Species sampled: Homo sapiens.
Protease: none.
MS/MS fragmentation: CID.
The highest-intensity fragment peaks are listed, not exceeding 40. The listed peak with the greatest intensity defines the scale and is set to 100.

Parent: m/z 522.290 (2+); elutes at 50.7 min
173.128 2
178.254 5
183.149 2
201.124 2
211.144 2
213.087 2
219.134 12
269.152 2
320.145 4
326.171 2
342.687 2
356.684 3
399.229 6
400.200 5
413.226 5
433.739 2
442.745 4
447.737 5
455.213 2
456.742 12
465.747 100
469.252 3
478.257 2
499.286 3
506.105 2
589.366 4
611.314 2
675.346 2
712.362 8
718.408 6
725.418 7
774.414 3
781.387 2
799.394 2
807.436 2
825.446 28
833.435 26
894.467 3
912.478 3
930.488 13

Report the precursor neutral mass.
1042.565 Da, found by subtracting 1.00728 from the m/z and multiplying the difference by 2.

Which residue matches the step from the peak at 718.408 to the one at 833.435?
Here the gap is 115.027, a match for aspartate (D) with its residue mass of 115.027.

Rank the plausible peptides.
#1 LPDERTISL	almost certain, 99%

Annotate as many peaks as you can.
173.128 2 none
178.254 5 none
183.149 2 a2
201.124 2 y2-H2O
211.144 2 b2
213.087 2 internal PD
219.134 12 y2
269.152 2 none
320.145 4 none
326.171 2 b3
342.687 2 none
356.684 3 b6²⁺
399.229 6 none
400.200 5 none
413.226 5 b7²⁺
433.739 2 none
442.745 4 none
447.737 5 b8-H2O²⁺
455.213 2 b4
456.742 12 b8²⁺
465.747 100 y8²⁺
469.252 3 none
478.257 2 none
499.286 3 none
506.105 2 none
589.366 4 y5
611.314 2 b5
675.346 2 none
712.362 8 b6
718.408 6 y6
725.418 7 none
774.414 3 none
781.387 2 none
799.394 2 none
807.436 2 b7-H2O
825.446 28 b7
833.435 26 y7
894.467 3 b8-H2O
912.478 3 b8
930.488 13 y8